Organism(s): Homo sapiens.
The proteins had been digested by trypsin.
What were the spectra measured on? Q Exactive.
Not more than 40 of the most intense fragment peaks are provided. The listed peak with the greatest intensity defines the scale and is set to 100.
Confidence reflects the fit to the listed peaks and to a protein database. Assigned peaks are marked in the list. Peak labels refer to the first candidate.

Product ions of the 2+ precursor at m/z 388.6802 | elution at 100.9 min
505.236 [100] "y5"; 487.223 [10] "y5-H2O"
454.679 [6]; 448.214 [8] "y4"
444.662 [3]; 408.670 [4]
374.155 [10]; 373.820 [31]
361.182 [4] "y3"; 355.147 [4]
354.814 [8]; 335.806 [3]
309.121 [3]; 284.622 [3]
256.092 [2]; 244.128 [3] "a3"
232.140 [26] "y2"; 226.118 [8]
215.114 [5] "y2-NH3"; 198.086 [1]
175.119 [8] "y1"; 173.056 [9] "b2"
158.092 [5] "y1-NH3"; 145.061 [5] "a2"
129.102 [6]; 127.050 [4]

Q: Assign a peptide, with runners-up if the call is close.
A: DGVGSEGR, probability 99%

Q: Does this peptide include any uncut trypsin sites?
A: No missed cleavages.

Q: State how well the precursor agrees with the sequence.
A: The error is -0.3 ppm relative to the theoretical m/z of 388.6803.

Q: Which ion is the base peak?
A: m/z 505.236 is identified as y5, representing the last 5 residues (GSEGR), charge 1+.

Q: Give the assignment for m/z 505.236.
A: Peak m/z 505.236 -> y5: the last 5 residues (GSEGR), charge 1+.